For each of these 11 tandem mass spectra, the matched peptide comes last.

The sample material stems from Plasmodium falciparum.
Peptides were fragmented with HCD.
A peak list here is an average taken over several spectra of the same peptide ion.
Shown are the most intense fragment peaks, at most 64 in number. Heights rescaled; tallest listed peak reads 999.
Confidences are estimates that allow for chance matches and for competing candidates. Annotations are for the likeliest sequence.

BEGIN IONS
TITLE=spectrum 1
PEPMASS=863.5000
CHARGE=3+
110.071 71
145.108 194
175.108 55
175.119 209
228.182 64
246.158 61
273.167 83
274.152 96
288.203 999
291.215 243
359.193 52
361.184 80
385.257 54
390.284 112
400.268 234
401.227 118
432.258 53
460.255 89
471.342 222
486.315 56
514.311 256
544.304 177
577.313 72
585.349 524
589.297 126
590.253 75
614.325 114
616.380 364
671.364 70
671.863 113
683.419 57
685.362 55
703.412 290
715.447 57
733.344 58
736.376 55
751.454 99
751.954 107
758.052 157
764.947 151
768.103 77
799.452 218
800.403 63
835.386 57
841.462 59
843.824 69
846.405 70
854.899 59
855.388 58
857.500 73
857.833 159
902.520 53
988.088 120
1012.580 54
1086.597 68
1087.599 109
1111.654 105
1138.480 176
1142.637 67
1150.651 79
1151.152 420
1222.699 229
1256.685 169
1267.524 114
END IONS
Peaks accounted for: 175.12 [y_1+ +R]; 288.20 [y_2+ +I]; 614.33 [y_5+ +PND]; 1087.60 [y_8+ +SK[+144.1021]N]; 544.30 [y_8++]; 1086.60 [y_16++]; 902.52 [b_5+]; 751.45 [b_9++]; 988.09 [b_12++ +SK[+144.1021]N]; 1151.15 [b_15++ +PND]; 1142.64 [b_15-NH3++]; 857.50 [prec-H2O+++]; 857.83 [prec-NH3+++]; 145.11 [tag ion]; 751.95 [b_9++ isotope]
Best candidate: [+144.1021]-K[+144.1021]LENEVLK[+144.1021]DSK[+144.1021]NPNDIR
ID confidence: 90%

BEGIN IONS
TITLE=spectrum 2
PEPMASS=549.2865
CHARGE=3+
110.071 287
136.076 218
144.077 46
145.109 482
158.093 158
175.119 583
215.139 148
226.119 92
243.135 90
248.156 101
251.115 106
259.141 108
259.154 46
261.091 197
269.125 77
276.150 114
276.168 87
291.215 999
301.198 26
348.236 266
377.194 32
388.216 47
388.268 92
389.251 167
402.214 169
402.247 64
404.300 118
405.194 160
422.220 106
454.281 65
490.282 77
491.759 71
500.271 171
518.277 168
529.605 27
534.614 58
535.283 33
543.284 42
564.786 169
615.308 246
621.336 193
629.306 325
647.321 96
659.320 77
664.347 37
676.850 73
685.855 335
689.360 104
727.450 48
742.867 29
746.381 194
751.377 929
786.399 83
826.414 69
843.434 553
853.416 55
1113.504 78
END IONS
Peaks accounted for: 175.12 [y_1+ +R]; 276.17 [y_2+ +T]; 389.25 [y_3+ +I]; 689.36 [y_6+ +GNE]; 746.38 [y_7+ +G]; 843.43 [y_8+ +P]; 422.22 [y_8++]; 500.27 [y_9++ +R]; 621.34 [y_11++ +LE]; 276.15 [b_1+ +[+144.1021]-M]; 405.19 [b_2+ +E]; 518.28 [b_3+ +L]; 647.32 [b_4+ +E]; 402.21 [b_5++ +R]; 564.79 [b_9++]; 629.31 [b_10++ +E]; 685.86 [b_11++ +I]; 158.09 [y_1-NH3+]; 259.14 [y_2-NH3+]; 615.31 [y_5-NH3+]; 826.41 [y_8-NH3+]; 491.76 [y_9-NH3++]; 786.40 [b_5-NH3+]; 248.16 [a_1+]; 377.19 [a_2+]; 490.28 [a_3+]; 543.28 [prec-H2O+++]; 215.14 [internal-IT]; 243.14 [internal-EL]; 145.11 [tag ion]
Best candidate: [+144.1021]-MELERPGGNEITR
ID confidence: 99%

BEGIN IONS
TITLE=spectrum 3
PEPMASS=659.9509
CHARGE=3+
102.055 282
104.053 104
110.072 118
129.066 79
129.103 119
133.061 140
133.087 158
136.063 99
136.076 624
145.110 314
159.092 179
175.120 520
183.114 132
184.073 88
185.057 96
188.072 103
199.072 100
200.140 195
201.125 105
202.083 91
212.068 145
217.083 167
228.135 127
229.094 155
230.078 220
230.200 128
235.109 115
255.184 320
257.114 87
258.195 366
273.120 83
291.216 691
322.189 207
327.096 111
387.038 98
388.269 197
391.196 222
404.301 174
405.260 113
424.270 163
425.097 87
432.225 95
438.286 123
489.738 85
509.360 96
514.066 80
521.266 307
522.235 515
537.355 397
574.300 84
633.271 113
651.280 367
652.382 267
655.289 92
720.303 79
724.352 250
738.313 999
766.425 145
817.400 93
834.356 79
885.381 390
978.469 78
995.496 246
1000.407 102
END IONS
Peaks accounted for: 175.12 [y_1+ +R]; 391.20 [y_3+ +TD]; 651.28 [y_5+ +EM]; 738.31 [y_6+ +S]; 885.38 [y_7+ +F]; 1000.41 [y_8+ +D]; 258.20 [b_1+ +[+144.1021]-L]; 273.12 [y_2-NH3+]; 633.27 [y_5-H2O+]; 720.30 [y_6-H2O+]; 424.27 [b_3-H3PO4+]; 537.36 [b_4-H3PO4+]; 652.38 [b_5-H3PO4+]; 766.43 [b_6-H3PO4+]; 995.50 [b_8-H3PO4+]; 230.20 [a_1+]; 199.07 [internal-SE-H2O]; 202.08 [internal-DN-CO]; 217.08 [internal-SE]; 229.09 [internal-NN]; 230.08 [internal-DN]; 235.11 [internal-FS]; 102.06 [Imm-E]; 104.05 [Imm-M]; 145.11 [tag ion]
Best candidate: [+144.1021]-LPS[+79.9663]IDNNDFSEMTDR
ID confidence: 99%

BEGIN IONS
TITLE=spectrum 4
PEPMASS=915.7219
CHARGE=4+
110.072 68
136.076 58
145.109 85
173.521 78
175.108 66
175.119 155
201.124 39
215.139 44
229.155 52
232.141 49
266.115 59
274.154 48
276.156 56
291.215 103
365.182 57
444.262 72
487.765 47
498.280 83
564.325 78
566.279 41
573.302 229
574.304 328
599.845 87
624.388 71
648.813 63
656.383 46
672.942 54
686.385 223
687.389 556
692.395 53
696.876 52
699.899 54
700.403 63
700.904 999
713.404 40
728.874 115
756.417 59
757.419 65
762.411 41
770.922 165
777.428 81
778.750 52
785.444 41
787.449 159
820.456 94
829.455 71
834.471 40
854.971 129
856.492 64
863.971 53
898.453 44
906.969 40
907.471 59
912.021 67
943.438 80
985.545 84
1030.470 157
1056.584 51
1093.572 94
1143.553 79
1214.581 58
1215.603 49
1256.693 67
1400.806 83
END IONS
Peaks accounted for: 175.12 [y_1+ +R]; 498.28 [y_4+ +HSV]; 943.44 [y_8+]; 1030.47 [y_9+ +S]; 1143.55 [y_10+ +L]; 1214.58 [y_11+ +A]; 564.33 [b_8++]; 599.85 [b_9++ +A]; 656.38 [b_10++ +I]; 713.40 [b_11++ +N]; 770.92 [b_12++ +D]; 820.46 [b_13++ +V]; 863.97 [b_14++ +S]; 1093.57 [b_19++]; 728.87 [y_13-H2O++]; 762.41 [b_12-NH3++]; 854.97 [b_14-H2O++]; 110.07 [Imm-H]; 145.11 [tag ion]; 1215.60 [y_11+ isotope]
Best candidate: [+144.1021]-K[+144.1021]SLTGHSQAINDVSISSDGLFALSGSWDHSVR
ID confidence: 90%

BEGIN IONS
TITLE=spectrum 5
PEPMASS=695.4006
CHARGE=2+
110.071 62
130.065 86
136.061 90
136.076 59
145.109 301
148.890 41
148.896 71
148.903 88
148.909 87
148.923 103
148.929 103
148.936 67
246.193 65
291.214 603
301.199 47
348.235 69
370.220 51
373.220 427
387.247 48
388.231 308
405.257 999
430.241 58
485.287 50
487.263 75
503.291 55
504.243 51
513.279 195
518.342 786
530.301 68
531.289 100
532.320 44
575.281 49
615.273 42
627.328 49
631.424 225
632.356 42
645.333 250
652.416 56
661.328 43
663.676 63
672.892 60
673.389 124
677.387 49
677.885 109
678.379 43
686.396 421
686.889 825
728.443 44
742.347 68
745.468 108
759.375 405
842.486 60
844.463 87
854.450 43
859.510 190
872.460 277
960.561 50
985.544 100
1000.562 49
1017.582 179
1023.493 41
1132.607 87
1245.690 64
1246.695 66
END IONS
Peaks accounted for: 291.21 [y_1+ +K[+144.1021]]; 405.26 [y_2+ +N]; 518.34 [y_3+ +I]; 631.42 [y_4+ +L]; 745.47 [y_5+ +N]; 859.51 [y_6+ +N]; 960.56 [y_7+ +T]; 1017.58 [y_8+ +G]; 1132.61 [y_9+ +D]; 373.22 [b_2+ +[+144.1021]-LD]; 430.24 [b_3+ +G]; 531.29 [b_4+ +T]; 645.33 [b_5+ +N]; 759.38 [b_6+ +N]; 872.46 [b_7+ +L]; 985.54 [b_8+ +I]; 387.25 [y_2-H2O+]; 388.23 [y_2-NH3+]; 728.44 [y_5-NH3+]; 842.49 [y_6-NH3+]; 1000.56 [y_8-NH3+]; 513.28 [b_4-H2O+]; 627.33 [b_5-H2O+]; 742.35 [b_6-NH3+]; 854.45 [b_7-H2O+]; 503.29 [a_4+]; 844.46 [a_7+]; 686.40 [prec-H2O++]; 686.89 [prec-NH3++]; 145.11 [tag ion]
Best candidate: [+144.1021]-LDGTNNLINK[+144.1021]
ID confidence: 99%

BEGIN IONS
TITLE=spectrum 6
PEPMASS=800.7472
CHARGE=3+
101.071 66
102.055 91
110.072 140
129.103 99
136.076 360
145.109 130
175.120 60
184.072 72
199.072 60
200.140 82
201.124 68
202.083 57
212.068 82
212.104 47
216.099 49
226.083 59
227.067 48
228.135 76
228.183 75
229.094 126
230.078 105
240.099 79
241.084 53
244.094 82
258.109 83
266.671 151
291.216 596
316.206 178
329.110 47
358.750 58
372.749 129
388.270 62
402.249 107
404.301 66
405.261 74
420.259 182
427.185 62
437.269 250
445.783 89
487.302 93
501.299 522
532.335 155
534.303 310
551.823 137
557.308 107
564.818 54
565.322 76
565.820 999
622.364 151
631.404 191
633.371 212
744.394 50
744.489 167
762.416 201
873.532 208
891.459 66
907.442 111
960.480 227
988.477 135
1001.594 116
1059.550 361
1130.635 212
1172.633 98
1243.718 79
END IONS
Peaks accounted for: 291.22 [y_1+ +K[+144.1021]]; 420.26 [y_2+ +E]; 534.30 [y_3+ +N]; 633.37 [y_4+ +V]; 762.42 [y_5+ +E]; 891.46 [y_6+ +E]; 532.34 [b_2+ +[+144.1021]-K[+144.1021]D]; 266.67 [b_2++]; 631.40 [b_3+ +V]; 316.21 [b_3++]; 744.49 [b_4+ +I]; 372.75 [b_4++]; 873.53 [b_5+ +E]; 437.27 [b_5++]; 1001.59 [b_6+ +Q]; 501.30 [b_6++]; 1130.64 [b_7+ +E]; 565.82 [b_7++]; 1243.72 [b_8+ +I]; 622.36 [b_8++]; 402.25 [y_2-H2O+]; 960.48 [y_7-H3PO4+]; 1059.55 [y_8-H3PO4+]; 1172.63 [y_9-H3PO4+]; 557.31 [b_7-NH3++]; 216.10 [internal-NE-CO]; 226.08 [internal-NE-H2O]; 240.10 [internal-EQ-H2O]; 244.09 [internal-NE]; 258.11 [internal-EQ]; 101.07 [Imm-Q]; 102.06 [Imm-E]; 145.11 [tag ion]
Best candidate: [+144.1021]-K[+144.1021]DVIEQEIVS[+79.9663]EEVNEK[+144.1021]
ID confidence: 99%

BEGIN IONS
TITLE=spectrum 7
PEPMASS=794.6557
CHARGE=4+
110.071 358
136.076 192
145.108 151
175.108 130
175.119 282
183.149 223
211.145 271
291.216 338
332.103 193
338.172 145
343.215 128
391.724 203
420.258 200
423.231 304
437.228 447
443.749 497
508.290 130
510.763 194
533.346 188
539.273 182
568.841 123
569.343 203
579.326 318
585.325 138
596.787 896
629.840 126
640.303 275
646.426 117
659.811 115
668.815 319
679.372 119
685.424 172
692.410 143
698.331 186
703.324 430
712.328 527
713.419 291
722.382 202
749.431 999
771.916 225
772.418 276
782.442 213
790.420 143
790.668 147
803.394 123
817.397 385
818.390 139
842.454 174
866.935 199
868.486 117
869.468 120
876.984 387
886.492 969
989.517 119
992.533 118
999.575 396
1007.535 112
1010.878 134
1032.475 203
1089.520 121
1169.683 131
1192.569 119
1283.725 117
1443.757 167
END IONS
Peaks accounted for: 175.12 [y_1+ +R]; 508.29 [y_4+ +SFV]; 579.33 [y_5+ +A]; 692.41 [y_6+ +I]; 749.43 [y_7+ +G]; 886.49 [y_8+ +H]; 443.75 [y_8++]; 999.58 [y_9+ +I]; 1169.68 [y_11+ +GL]; 1283.73 [y_12+ +N]; 1443.76 [y_13+ +C[+57.0215]]; 722.38 [y_13++]; 771.92 [y_14++ +V]; 876.98 [y_16++ +PL]; 992.53 [y_19++ +SGS]; 713.42 [b_6+]; 437.23 [b_7++ +C[+57.0215]]; 510.76 [b_8++ +F]; 539.27 [b_9++ +G]; 1192.57 [b_10+ +D]; 596.79 [b_10++]; 640.30 [b_11++ +S]; 668.82 [b_12++ +G]; 712.33 [b_13++ +S]; 817.40 [b_15++ +PL]; 866.94 [b_16++ +V]; 1032.48 [b_19++ +C[+57.0215]NG]; 868.49 [y_8-H2O+]; 869.47 [y_8-NH3+]; 659.81 [b_12-H2O++]; 703.32 [b_13-H2O++]; 685.42 [a_6+]; 183.15 [internal-PL-CO]; 211.15 [internal-PL]; 332.10 [internal-C[+57.0215]NG]; 110.07 [Imm-H]; 145.11 [tag ion]; 772.42 [y_14++ isotope]
Best candidate: [+144.1021]-GRQAGVC[+57.0215]FGDSGSPLVC[+57.0215]NGLIHGIASFVR
ID confidence: 99%

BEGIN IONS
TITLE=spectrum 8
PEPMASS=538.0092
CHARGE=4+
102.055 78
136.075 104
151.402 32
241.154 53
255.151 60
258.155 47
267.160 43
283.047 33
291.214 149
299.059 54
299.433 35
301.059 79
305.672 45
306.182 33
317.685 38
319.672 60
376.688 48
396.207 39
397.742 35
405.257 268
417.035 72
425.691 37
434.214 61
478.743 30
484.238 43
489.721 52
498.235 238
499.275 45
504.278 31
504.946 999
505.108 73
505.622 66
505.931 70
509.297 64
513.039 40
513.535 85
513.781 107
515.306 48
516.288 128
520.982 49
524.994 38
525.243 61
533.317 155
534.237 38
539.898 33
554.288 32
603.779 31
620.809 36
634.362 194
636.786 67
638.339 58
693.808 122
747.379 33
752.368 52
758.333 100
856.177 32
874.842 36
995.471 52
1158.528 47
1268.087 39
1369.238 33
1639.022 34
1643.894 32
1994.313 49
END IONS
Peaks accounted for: 291.21 [y_1+ +K[+144.1021]]; 405.26 [y_2+ +N]; 533.32 [y_3+ +Q]; 267.16 [y_3++]; 634.36 [y_4+ +T]; 317.69 [y_4++]; 396.21 [b_2+ +[+144.1021]-HN]; 509.30 [b_3+ +L]; 255.15 [b_3++]; 638.34 [b_4+ +E]; 319.67 [b_4++]; 752.37 [b_5+ +N]; 376.69 [b_5++]; 995.47 [b_7+ +NE]; 498.24 [b_7++]; 1158.53 [b_8+ +Y]; 636.79 [b_9++ +N]; 693.81 [b_10++ +N]; 758.33 [b_11++ +E]; 515.31 [y_3-H2O+]; 516.29 [y_3-NH3+]; 489.72 [b_7-NH3++]; 102.06 [Imm-E]; 136.08 [Imm-Y]
Best candidate: [+144.1021]-HNLENNEYNNETQNK[+144.1021]
ID confidence: 99%

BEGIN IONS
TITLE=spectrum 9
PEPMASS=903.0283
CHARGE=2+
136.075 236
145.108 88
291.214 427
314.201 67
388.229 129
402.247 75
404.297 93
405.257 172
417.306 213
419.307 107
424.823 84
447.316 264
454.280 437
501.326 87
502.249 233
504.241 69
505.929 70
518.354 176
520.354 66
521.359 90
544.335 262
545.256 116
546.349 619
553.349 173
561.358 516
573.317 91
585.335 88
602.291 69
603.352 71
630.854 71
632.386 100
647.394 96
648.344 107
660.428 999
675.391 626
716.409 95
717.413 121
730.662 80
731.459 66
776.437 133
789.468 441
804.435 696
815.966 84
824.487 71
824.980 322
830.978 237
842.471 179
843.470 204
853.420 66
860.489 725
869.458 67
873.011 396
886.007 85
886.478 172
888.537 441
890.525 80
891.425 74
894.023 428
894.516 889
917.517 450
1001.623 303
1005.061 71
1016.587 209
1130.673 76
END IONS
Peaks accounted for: 447.32 [y_2+ +K[+144.1021]R]; 561.36 [y_3+ +N]; 660.43 [y_4+ +V]; 789.47 [y_5+ +E]; 888.54 [y_6+ +V]; 1001.62 [y_7+ +L]; 1130.67 [y_8+ +E]; 417.31 [b_1+ +[+144.1021]-K[+144.1021]]; 546.35 [b_2+ +E]; 675.39 [b_3+ +E]; 804.44 [b_4+ +E]; 917.52 [b_5+ +L]; 1016.59 [b_6+ +V]; 573.32 [b_7++ +E]; 815.97 [b_10++ +VNK[+144.1021]]; 544.34 [y_3-NH3+]; 518.35 [a_2+]; 647.39 [a_3+]; 776.44 [a_4+]; 894.02 [prec-H2O++]; 894.52 [prec-NH3++]; 145.11 [tag ion]
Best candidate: [+144.1021]-K[+144.1021]EEELVEVNK[+144.1021]R
ID confidence: 99%

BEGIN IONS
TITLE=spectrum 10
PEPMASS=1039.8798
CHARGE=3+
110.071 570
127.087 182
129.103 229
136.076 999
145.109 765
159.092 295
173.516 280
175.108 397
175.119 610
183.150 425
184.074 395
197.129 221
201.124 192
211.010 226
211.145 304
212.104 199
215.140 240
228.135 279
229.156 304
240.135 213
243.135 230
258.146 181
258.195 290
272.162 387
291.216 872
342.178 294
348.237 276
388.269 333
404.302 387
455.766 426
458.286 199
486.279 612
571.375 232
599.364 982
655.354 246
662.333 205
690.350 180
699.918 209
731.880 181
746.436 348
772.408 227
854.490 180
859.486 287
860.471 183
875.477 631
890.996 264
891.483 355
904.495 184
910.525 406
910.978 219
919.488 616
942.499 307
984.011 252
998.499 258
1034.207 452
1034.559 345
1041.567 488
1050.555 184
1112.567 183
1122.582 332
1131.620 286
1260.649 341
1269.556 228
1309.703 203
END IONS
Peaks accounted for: 175.12 [y_1+ +R]; 910.53 [y_6+]; 455.77 [y_6++]; 1309.70 [y_10+]; 655.35 [y_10++]; 919.49 [y_15++]; 984.01 [y_16++ +E]; 258.20 [b_1+ +[+144.1021]-I]; 486.28 [b_3+ +NN]; 599.36 [b_4+ +L]; 746.44 [b_5+ +F]; 875.48 [b_6+ +E]; 910.98 [y_15-NH3++]; 458.29 [a_3+]; 571.38 [a_4+]; 1034.21 [prec-NH3+++]; 342.18 [internal-NNL]; 136.08 [Imm-Y]; 145.11 [tag ion]; 1034.56 [prec-NH3+++ isotope]
Best candidate: [+144.1021]-INNLFEYIEGPLFNGLNDK[+144.1021]NSYVR
ID confidence: 90%

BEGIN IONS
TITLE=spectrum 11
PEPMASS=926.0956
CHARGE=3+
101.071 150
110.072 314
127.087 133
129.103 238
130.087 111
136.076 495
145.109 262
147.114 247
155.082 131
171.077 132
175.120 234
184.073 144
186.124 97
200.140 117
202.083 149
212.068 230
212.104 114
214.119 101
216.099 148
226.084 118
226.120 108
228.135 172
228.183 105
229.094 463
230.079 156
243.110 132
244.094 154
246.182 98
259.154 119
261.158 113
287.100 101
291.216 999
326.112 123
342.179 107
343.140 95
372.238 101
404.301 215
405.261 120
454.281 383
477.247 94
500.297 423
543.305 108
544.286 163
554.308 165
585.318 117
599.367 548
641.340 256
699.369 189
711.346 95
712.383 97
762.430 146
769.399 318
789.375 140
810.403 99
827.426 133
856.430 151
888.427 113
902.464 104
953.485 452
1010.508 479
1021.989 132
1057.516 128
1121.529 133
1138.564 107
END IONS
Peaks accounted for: 291.22 [y_1+ +K[+144.1021]]; 454.28 [y_2+ +Y]; 585.32 [y_3+ +M]; 699.37 [y_4+ +N]; 827.43 [y_5+ +Q]; 1057.52 [y_7+ +TE]; 372.24 [b_2+ +[+144.1021]-IN]; 500.30 [b_3+ +Q]; 599.37 [b_4+ +V]; 762.43 [b_5+ +Y]; 810.40 [y_5-NH3+]; 342.18 [internal-NQV]; 343.14 [internal-NNN]; 101.07 [Imm-Q]; 136.08 [Imm-Y]; 145.11 [tag ion]
Best candidate: [+144.1021]-INQVYNNNNNEEETEQNMYK[+144.1021]
ID confidence: 99%